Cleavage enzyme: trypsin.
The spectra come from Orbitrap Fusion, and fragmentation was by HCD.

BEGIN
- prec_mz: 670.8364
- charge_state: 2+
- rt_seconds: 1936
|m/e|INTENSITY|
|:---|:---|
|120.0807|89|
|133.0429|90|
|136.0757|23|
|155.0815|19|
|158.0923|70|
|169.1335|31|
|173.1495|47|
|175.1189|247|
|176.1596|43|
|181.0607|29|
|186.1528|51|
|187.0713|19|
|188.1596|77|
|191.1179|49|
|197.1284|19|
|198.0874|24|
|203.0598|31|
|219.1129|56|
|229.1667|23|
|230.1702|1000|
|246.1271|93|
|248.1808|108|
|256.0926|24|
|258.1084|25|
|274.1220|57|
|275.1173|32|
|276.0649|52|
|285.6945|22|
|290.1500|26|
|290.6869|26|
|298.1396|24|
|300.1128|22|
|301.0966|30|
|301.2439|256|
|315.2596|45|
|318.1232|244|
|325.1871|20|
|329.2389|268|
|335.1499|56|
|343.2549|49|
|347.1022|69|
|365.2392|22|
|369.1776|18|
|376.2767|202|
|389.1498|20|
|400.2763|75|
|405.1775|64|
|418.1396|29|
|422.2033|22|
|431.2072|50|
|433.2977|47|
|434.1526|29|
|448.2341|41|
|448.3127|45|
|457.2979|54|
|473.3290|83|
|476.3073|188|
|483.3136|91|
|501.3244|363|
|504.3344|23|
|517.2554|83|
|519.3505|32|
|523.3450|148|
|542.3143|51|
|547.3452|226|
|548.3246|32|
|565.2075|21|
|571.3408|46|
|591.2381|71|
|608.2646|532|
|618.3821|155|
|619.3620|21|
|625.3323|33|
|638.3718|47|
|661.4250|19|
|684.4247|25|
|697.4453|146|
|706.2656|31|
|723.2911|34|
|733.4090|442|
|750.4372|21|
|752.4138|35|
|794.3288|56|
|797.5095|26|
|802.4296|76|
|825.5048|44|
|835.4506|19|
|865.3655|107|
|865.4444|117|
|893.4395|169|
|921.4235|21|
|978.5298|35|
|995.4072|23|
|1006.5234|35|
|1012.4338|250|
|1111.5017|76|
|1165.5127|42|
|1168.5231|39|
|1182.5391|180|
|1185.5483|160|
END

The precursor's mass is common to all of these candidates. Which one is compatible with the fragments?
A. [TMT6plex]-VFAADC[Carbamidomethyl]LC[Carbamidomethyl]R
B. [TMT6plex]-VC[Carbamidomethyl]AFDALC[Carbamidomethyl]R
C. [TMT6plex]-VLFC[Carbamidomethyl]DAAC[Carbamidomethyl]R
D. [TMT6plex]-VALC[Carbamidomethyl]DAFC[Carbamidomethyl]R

Candidate A, [TMT6plex]-VFAADC[Carbamidomethyl]LC[Carbamidomethyl]R.

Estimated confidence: confident, 99%
Ions assigned:
  120.0807 imm. F
  133.0429 imm. C(cam)
  158.0923 y1-NH3
  175.1189 y1
  187.0713 internal AD
  191.1179 internal FA-CO
  219.1129 internal FA
  230.1702 cleaved tag
  246.1271 internal C[Carbamidomethyl]L-CO
  258.1084 internal AAD
  274.1220 internal C[Carbamidomethyl]L
  276.0649 internal DC[Carbamidomethyl]
  290.1500 internal FAA
  301.2439 a1
  318.1232 y2-NH3
  329.2389 b1
  335.1499 y2
  347.1022 internal ADC[Carbamidomethyl]
  389.1498 internal DC[Carbamidomethyl]L
  405.1775 internal FAAD
  418.1396 internal AADC[Carbamidomethyl]
  431.2072 y3-NH3
  434.1526 internal C[Carbamidomethyl]LC[Carbamidomethyl]
  448.2341 y3
  448.3127 a2
  476.3073 b2
  519.3505 a3
  547.3452 b3
  591.2381 y4-NH3
  608.2646 y4
  618.3821 b4
  706.2656 y5-NH3
  723.2911 y5
  733.4090 b5
  794.3288 y6
  865.3655 y7
  865.4444 a6
  893.4395 b6
  978.5298 a7
  995.4072 y8-NH3
  1006.5234 b7
  1012.4338 y8